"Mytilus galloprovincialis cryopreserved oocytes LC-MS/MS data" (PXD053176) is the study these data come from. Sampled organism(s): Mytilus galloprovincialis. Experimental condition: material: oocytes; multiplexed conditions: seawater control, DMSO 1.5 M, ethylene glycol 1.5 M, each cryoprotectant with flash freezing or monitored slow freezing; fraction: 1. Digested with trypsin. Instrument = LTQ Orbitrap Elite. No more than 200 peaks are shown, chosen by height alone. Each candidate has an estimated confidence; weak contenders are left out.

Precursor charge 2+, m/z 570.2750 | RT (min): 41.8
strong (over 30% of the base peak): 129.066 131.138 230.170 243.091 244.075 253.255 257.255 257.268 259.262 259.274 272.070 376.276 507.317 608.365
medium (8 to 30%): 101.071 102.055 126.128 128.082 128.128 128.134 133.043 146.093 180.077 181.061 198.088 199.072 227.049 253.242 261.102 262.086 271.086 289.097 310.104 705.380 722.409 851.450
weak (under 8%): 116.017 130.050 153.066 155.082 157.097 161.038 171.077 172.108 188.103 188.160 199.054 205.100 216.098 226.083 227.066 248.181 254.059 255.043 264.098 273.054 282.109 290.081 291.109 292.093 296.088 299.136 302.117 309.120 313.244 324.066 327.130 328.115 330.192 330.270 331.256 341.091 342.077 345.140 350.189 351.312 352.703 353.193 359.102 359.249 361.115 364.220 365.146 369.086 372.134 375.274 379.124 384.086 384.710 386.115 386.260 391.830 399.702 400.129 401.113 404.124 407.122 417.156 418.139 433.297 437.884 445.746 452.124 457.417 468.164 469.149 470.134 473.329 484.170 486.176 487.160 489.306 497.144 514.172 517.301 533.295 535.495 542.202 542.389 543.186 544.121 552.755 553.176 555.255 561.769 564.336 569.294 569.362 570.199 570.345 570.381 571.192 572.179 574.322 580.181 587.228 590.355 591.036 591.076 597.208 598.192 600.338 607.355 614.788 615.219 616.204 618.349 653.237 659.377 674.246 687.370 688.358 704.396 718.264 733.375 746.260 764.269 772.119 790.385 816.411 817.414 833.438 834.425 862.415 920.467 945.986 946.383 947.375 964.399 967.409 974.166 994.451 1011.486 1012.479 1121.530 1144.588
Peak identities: 101.071 a1, 102.055 imm E, 126.128 reporter, 128.128 reporter, 128.134 reporter, 131.138 reporter, 133.043 imm C(cam), 230.170 intact tag, 261.102 a2, 271.086 b2-H2O, 272.070 b2-NH3, 289.097 b2, 327.130 int ENT-H2O, 345.140 int ENT, 352.703 y4-H2O 2+, 353.193 y4-NH3 2+, 359.249 y1-NH3, 376.276 y1, 386.115 int C[Carbamidomethyl]EN-H2O, 400.129 b3-H2O, 401.113 b3-NH3, 404.124 int C[Carbamidomethyl]EN, 418.139 b3, 489.306 y2-H2O, 507.317 y2, 514.172 b4-H2O, 590.355 y3-H2O, 608.365 y3, 615.219 b5-H2O, 616.204 b5-NH3, 704.396 y4-H2O, 705.380 y4-NH3, 722.409 y4, 746.260 b6-H2O, 764.269 b6, 833.438 y5-H2O, 834.425 y5-NH3, 851.450 y5, 994.451 y6-NH3, 1011.486 y6
ID: QC[Carbamidomethyl]ENTMK[TMT6plex], probability 99%
Mods: carbamidomethylation on C2 and a TMT 6/10/11-plex tag on K7
Calculated monoisotopic mass: 1138.5314 Da
Error: +3.6 ppm
Share of listed intensity explained: 42%
Cleavages seen: 6 of 6
Observed mass: 1138.535 Da